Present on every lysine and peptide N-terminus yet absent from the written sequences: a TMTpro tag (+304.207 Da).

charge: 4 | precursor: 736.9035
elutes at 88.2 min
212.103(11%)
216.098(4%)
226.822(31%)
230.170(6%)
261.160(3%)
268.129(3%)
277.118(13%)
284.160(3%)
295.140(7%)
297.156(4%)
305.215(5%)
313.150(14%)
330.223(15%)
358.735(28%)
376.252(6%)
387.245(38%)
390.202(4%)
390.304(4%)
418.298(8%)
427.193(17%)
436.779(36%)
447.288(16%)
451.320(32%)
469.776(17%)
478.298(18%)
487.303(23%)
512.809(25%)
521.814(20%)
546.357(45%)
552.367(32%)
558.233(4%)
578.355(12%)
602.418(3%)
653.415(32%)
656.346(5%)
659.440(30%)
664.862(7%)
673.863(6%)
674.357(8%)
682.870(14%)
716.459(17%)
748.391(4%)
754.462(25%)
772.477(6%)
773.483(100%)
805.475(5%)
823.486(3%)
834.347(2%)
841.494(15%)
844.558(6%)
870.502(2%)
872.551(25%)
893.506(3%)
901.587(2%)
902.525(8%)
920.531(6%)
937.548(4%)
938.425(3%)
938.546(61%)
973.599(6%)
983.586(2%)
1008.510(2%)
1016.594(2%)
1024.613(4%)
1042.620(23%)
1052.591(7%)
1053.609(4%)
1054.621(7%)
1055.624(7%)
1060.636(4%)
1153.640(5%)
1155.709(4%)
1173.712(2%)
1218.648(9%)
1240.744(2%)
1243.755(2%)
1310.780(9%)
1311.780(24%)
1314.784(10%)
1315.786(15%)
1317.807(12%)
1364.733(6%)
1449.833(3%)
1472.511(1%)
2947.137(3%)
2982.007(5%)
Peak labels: 212.103 (internal-PN), 216.098 (internal-NT), 261.160 (internal-IF), 277.118 (internal-FE), 295.140 (internal-PNT-H2O), 305.215 (intact tag), 313.150 (internal-PNT), 376.252 (b1), 390.202 (internal-IFE), 427.193 (internal-PNTN), 447.288 (b2), 451.320 (y1), 469.776 (y6^2), 546.357 (b3), 552.367 (y2), 653.415 (y3), 659.440 (b4), 673.863 (y10-H2O^2), 674.357 (y10-NH3^2), 682.870 (y10^2), 716.459 (b5), 748.391 (y11^2), 754.462 (y4), 773.483 (b6), 823.486 (y5-H2O), 841.494 (y5), 844.558 (a7), 872.551 (b7), 920.531 (y6-H2O), 938.546 (y6), 973.599 (b8), 1042.620 (b9-H2O), 1052.591 (y7), 1060.636 (b9), 1153.640 (y8), 1155.709 (b10-H2O), 1173.712 (b10), 1364.733 (y10), 1449.833 (b12)
Top candidate: AAVLGGVTSIFEMPNTNPSTTTK (very high, 99%)
Calculated mass: 2943.5873 Da
Share of listed intensity explained: 59%
Bonds covered: 20 of 22
Protein: Dihydroorotase (pyrC, Q6MJT0)
Position in protein: 89-111
Protein's organism: Bdellovibrio bacteriovorus
Stretches of unproven order: F11-E12, P14-N15

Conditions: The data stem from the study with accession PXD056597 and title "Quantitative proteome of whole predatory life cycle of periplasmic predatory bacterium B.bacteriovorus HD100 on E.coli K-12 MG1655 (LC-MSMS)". The sample was obtained from Bdellovibrio bacteriovorus HD100. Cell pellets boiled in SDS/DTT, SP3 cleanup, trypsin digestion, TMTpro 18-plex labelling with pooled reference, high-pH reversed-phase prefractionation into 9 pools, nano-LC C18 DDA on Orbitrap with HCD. The sample: strain: HD100 and K-12 MG1655; material: cell pellet; genotype: wild type; medium: Ca/HEPES buffer. Peptides were generated by digestion with trypsin. For these measurements the instrument was Orbitrap Fusion Lumos.